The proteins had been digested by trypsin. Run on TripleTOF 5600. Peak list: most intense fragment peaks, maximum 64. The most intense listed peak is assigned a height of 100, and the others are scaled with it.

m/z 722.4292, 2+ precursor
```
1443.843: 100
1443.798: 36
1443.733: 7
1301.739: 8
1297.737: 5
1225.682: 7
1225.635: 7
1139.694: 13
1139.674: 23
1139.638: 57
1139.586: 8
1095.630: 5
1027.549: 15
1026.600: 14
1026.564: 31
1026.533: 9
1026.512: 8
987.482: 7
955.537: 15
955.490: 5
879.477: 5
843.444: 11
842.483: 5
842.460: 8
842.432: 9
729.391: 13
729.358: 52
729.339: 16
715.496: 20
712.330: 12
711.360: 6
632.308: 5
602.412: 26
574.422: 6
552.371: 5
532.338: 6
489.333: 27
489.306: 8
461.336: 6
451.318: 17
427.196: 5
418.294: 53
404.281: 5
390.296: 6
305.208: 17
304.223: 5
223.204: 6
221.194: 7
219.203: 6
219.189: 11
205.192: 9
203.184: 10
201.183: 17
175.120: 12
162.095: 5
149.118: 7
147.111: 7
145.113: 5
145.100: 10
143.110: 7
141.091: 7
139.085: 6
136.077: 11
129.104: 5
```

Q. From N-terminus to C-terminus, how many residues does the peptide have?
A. The peptide is 12 residues long.

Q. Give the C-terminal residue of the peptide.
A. R, arginine.

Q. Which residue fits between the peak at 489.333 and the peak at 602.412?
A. Gap of 113.079 observed, consistent with residue mass 113.084 for leucine or isoleucine (L/I).

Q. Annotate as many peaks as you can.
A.
ion	m/z
y1 +R	175.120
y7	632.308
y8 +P	729.358
y9 +I	842.460
y10 +I	955.537
y11 +A	1026.564
b1 +[+304.2054]-L	418.294
b2 +A	489.333
b3 +I	602.412
b4 +I	715.496
y8-H2O	711.360
y8-NH3	712.330
a1	390.296
a2	461.336
a3	574.422
p	1443.843

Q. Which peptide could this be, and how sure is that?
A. [+304.2054]-LAIIPGGGGTQR
Conf.: 0.99

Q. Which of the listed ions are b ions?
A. b1, b2, b3 and b4.

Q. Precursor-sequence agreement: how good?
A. The calculated m/z comes out at 722.4329, for an error of -5.1 ppm.

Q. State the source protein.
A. AU RNA binding methylglutaconyl-CoA hydratase (AUH, A0ABI7WWN2), residues 212 to 223.